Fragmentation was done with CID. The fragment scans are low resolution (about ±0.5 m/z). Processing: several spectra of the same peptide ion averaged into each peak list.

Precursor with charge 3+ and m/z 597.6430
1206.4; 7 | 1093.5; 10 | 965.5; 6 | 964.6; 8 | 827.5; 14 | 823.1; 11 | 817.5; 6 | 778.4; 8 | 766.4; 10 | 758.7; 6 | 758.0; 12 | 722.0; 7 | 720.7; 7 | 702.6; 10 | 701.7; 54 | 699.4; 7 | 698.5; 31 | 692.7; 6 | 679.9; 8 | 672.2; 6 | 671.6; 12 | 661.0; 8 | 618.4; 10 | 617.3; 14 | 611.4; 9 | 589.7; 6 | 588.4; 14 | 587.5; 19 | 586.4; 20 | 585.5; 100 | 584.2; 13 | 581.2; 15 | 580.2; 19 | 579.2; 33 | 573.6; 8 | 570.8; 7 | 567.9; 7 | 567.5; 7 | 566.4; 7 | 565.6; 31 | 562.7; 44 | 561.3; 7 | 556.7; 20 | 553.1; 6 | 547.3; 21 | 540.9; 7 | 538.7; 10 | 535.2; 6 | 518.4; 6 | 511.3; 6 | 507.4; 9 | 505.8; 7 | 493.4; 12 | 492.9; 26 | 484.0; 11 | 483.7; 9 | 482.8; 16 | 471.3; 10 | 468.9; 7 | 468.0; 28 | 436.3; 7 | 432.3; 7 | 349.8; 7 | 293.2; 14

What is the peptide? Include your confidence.
KDNLFC(+57.02)WEIPVEIK (99%)

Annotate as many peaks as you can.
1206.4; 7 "?" | 1093.5; 10 "b8" | 965.5; 6 "b7 isotope" | 964.6; 8 "b7" | 827.5; 14 "y7" | 823.1; 11 "b13^2 or y13-H2O^2" | 817.5; 6 "?" | 778.4; 8 "b6" | 766.4; 10 "b12^2" | 758.7; 6 "?" | 758.0; 12 "?" | 722.0; 7 "?" | 720.7; 7 "?" | 702.6; 10 "?" | 701.7; 54 "b11^2" | 699.4; 7 "y6 isotope" | 698.5; 31 "y6" | 692.7; 6 "?" | 679.9; 8 "?" | 672.2; 6 "?" | 671.6; 12 "?" | 661.0; 8 "y10^2" | 618.4; 10 "?" | 617.3; 14 "?" | 611.4; 9 "?" | 589.7; 6 "?" | 588.4; 14 "?" | 587.5; 19 "?" | 586.4; 20 "y5 isotope" | 585.5; 100 "y5" | 584.2; 13 "?" | 581.2; 15 "?" | 580.2; 19 "?" | 579.2; 33 "?" | 573.6; 8 "?" | 570.8; 7 "?" | 567.9; 7 "?" | 567.5; 7 "?" | 566.4; 7 "?" | 565.6; 31 "?" | 562.7; 44 "?" | 561.3; 7 "?" | 556.7; 20 "?" | 553.1; 6 "?" | 547.3; 21 "b8^2" | 540.9; 7 "?" | 538.7; 10 "?" | 535.2; 6 "?" | 518.4; 6 "?" | 511.3; 6 "?" | 507.4; 9 "y8^2" | 505.8; 7 "?" | 493.4; 12 "?" | 492.9; 26 "?" | 484.0; 11 "?" | 483.7; 9 "?" | 482.8; 16 "b7^2" | 471.3; 10 "b4" | 468.9; 7 "?" | 468.0; 28 "?" | 436.3; 7 "?" | 432.3; 7 "?" | 349.8; 7 "y6^2" | 293.2; 14 "y5^2"

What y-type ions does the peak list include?
y5, y6, y7, y8 and y10.

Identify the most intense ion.
The ion observed at m/z 585.5 is y5. It represents the last 5 residues (PVEIK), charge 1+.